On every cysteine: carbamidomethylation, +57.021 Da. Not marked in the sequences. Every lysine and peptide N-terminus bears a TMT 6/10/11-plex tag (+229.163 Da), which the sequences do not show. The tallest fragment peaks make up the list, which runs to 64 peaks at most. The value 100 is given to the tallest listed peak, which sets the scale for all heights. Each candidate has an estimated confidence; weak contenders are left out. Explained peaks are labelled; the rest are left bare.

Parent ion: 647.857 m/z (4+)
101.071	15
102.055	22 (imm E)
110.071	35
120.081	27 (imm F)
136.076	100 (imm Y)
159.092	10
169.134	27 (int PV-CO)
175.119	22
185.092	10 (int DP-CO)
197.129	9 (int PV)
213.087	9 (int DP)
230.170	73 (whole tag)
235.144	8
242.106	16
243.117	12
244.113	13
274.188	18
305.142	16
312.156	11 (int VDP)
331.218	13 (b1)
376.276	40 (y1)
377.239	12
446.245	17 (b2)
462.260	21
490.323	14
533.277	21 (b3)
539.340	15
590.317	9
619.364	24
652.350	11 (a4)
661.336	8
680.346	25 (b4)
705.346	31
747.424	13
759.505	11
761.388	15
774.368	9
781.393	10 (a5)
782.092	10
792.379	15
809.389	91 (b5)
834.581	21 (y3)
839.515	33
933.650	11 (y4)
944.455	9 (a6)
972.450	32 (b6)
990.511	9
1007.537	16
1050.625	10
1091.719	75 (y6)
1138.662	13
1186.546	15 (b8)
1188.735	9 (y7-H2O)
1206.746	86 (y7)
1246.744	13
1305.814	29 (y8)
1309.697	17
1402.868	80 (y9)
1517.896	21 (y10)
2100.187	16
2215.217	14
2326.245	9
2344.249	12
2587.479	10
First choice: TDSFEYVDPVDGTVTKK
Match confidence: high, 99%
PTMs: only the fixed ones | Explained intensity: 62% | Backbone bonds with an ion: 14 of 16 | Protein match: Phosphoglucomutase-like protein 5 (PGM5, Q15124) | Protein's organism: Homo sapiens | Measured neutral mass: 2587.399 Da | Order not shown by the fragments: G12-T13, T15-K16

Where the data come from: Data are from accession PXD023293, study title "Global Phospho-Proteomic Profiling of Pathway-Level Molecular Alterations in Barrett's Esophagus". Species sampled: Homo sapiens. Conditions of this sample: material: esophageal biopsy; multiplexed: Barrett's esophagus, paired adjacent normal and non-Barrett's control biopsies. Enzyme: trypsin. Note that the instrument was Q Exactive HF-X. Fragment peaks have been charge-reduced to 1+ wherever their charge could be determined.